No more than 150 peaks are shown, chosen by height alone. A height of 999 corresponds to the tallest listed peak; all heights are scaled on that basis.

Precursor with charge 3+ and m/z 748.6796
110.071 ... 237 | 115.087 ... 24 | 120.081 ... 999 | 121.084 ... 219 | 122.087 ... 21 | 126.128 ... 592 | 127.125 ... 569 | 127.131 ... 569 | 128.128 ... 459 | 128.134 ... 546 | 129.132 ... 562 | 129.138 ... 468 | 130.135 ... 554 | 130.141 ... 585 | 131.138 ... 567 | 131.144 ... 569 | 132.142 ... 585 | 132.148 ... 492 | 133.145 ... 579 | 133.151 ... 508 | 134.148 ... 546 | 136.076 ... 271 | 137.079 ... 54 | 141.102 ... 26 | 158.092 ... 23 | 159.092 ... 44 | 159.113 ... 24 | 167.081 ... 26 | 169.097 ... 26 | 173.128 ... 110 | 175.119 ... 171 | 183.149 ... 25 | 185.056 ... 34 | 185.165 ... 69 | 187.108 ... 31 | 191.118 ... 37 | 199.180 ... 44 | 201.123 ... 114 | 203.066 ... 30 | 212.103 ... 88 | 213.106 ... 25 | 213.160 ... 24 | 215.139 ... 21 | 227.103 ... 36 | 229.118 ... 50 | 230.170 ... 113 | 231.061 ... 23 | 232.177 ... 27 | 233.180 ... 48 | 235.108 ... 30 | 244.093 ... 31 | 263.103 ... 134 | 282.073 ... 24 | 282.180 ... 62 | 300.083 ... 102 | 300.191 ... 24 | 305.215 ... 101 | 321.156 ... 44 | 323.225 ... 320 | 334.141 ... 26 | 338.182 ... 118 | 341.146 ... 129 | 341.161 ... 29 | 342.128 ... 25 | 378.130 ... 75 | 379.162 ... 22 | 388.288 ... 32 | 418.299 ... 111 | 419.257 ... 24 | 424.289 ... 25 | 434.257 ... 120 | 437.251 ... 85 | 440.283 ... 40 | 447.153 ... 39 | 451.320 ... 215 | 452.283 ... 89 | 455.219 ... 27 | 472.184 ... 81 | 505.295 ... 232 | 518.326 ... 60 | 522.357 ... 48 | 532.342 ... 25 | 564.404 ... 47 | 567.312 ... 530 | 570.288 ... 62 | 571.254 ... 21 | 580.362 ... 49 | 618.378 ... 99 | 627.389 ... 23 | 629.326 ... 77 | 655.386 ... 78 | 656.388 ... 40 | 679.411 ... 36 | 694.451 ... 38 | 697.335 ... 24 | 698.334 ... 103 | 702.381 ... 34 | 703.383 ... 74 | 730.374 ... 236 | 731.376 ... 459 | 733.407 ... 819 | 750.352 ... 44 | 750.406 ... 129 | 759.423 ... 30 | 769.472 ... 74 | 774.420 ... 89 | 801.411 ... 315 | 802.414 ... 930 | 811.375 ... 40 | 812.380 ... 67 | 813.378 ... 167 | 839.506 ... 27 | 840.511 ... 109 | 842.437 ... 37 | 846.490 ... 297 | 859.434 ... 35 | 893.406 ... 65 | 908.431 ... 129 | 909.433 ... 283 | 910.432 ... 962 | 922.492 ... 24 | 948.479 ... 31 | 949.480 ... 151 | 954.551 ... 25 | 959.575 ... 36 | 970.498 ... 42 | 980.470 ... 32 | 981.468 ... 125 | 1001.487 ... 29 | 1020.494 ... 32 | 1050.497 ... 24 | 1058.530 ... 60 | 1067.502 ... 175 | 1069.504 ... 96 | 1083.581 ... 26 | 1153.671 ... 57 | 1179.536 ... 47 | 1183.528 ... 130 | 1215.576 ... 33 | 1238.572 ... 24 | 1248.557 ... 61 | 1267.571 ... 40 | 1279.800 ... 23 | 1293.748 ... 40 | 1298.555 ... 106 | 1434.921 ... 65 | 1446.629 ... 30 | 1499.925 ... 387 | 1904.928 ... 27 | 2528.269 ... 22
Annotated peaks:
mz,ion
120.081,F immonium
126.128,reporter
130.141,reporter
132.142,reporter
133.145,reporter
127.125,reporter
131.144,reporter
127.131,reporter
131.138,reporter
129.132,reporter
130.135,reporter
128.134,reporter
134.148,reporter
567.312,b2
133.151,reporter
132.148,reporter
129.138,reporter
128.128,reporter
801.411,b4
136.076,Y immonium
730.374,b3
121.084,F immonium isotope
175.119,y1
908.431,y7
341.146,PNE internal
338.182,y2
305.215,intact tag
452.283,b1
437.251,y3
472.184,PNEM internal
378.130,FDD internal
137.079,Y immonium isotope
321.156,y2-17
811.375,y6
702.381,a3
948.479,b5
334.141,AFD internal
424.289,a1
697.335,y5
158.092,y1-17
122.087,F immonium 2nd isotope
571.254,PNEMV internal
Sequence: (+304.21)-FDYAFDDSAPNEMVYR
Assignment confidence: almost certain, 99%
Other possibilities: none
Mods: a TMTpro tag on the N-terminus; Precursor mass error: +0.2 ppm; Matched intensity: 55%; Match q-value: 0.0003; Observed mass: 2243.017 Da

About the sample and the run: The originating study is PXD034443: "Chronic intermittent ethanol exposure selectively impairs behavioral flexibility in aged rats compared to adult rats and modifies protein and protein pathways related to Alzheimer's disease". Source species: Rattus norvegicus. Sample details: material: hippocampus; time: young adult (8 weeks old at start); tmt mix: ethanol gavage and water gavage rats; fraction: 17. Peptides were produced with trypsin as the protease. Acquisition instrument: Q Exactive HF.